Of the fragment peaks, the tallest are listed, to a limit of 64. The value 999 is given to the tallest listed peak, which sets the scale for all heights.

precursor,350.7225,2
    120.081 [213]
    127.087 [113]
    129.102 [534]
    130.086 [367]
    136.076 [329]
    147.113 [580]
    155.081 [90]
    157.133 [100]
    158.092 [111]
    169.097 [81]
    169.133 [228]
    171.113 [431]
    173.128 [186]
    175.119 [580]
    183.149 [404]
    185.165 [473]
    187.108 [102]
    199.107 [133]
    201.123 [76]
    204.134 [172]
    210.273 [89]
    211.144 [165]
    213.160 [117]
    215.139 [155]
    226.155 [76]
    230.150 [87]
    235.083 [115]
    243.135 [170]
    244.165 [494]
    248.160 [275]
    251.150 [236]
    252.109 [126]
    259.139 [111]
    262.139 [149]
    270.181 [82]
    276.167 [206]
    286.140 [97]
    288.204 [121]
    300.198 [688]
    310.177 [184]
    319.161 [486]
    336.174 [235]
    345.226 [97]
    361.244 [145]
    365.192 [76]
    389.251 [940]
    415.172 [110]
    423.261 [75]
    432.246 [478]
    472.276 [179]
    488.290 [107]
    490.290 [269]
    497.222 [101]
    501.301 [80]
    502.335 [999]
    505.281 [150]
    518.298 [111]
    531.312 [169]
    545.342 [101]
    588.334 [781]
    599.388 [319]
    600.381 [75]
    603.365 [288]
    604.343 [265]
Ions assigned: 147.11 = y1 +K | 204.13 = y2 +G | 502.34 = y5 +KGL | 599.39 = y6 +P | 300.20 = y6(2+) | 199.11 = b2 +TP | 129.10 = y1-H2O | 130.09 = y1-NH3 | 187.11 = y2-NH3 | 310.18 = b3-NH3 | 171.11 = a2
Sequence: TPKGLGK (75%)

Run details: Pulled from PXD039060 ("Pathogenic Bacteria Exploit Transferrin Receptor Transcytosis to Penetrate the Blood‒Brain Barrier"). Sample species: Homo sapiens. Sample details: strain: HBMEC (human brain microvascular endothelial cells). The proteins were cleaved with trypsin. Data were collected with HCD fragmentation on Q Exactive HF.